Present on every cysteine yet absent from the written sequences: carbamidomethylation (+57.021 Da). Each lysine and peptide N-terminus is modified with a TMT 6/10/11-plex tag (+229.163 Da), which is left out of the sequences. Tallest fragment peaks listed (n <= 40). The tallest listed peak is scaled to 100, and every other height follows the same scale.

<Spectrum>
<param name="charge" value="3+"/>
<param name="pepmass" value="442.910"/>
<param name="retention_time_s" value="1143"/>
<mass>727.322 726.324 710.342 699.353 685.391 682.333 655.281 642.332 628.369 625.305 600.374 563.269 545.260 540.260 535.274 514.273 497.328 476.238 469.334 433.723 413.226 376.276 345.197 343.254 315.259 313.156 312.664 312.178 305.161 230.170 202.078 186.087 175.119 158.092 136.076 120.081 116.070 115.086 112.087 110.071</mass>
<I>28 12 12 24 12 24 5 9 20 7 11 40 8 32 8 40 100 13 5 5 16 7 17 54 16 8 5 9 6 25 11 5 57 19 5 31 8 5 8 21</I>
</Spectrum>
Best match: IPGMGQTTHR
Probability correct: 0.99
Also possible: none close
Modifications: only the fixed ones
Share of listed intensity explained: 66%
Backbone bonds with an ion: 8 of 9
Observed mass: 1325.708 Da
Ion assignments:
110.071,immonium H
112.087,immonium R-17
158.092,y1-17
175.119,y1
186.087,internal-GQ
230.170,cleaved tag
312.178,y2
312.664,y5-18(2+)
313.156,y5-17(2+)
315.259,a1
343.254,b1
413.226,y3
469.334,a3
497.328,b3
514.273,y4
600.374,a4
625.305,y5-17
628.369,b4
642.332,y5
682.333,y6-17
685.391,b5
699.353,y6

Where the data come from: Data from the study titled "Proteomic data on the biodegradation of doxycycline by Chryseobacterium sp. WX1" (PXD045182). Sample from Chryseobacterium sp. P567. Recorded for this sample: strain: WX1; material: cells; time: 24 h; medium: doxycycline degradation medium. The digesting enzyme was trypsin. Instrument used: Orbitrap Exploris 480. Fragmentation used: HCD.